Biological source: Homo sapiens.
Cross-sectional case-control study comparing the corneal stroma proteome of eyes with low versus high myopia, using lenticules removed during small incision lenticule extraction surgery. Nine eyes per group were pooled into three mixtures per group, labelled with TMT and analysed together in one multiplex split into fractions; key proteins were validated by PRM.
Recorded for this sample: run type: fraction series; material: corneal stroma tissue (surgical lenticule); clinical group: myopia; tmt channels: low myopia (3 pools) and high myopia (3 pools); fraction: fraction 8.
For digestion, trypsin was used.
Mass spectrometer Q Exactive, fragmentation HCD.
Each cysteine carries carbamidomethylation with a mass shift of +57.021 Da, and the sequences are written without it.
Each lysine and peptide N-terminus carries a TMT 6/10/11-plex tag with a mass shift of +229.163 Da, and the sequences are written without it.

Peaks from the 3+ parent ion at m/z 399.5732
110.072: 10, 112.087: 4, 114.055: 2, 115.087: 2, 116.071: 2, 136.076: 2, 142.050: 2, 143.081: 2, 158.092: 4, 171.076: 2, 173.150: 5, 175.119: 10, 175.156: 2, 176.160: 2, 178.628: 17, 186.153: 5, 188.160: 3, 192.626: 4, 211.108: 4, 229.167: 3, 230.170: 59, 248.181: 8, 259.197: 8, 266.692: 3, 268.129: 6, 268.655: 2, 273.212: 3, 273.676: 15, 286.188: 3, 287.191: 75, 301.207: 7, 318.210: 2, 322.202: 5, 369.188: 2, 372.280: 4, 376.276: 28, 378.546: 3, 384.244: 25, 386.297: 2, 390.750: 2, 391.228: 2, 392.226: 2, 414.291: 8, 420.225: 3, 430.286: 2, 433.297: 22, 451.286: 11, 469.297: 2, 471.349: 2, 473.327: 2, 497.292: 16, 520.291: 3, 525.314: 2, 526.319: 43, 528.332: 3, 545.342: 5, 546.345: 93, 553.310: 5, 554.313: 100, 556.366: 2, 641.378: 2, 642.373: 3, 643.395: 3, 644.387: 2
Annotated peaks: 143.081 internal P[Oxidation]G-CO | 171.076 internal P[Oxidation]G | 211.108 internal PP[Oxidation] | 230.170 tag ion | 259.197 a1 | 268.129 internal PP[Oxidation]G | 273.676 y3++ | 287.191 b1 | 322.202 y4++ | 376.276 y1 | 384.244 b2 | 433.297 y2 | 469.297 a3 | 497.292 b3 | 526.319 a4 | 528.332 y3-H2O | 546.345 y3 | 554.313 b4 | 643.395 y4
Call: GPP[Oxidation]GPP[Oxidation]GK 90%
Modified residues: oxidation on P3 and oxidation on P6; Chemical formula: C48[13C]8H91N11[15N]2O15; Theoretical neutral mass: 1195.6967 Da; Mass error: +0.9 ppm; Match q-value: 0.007; Order taken from the database: none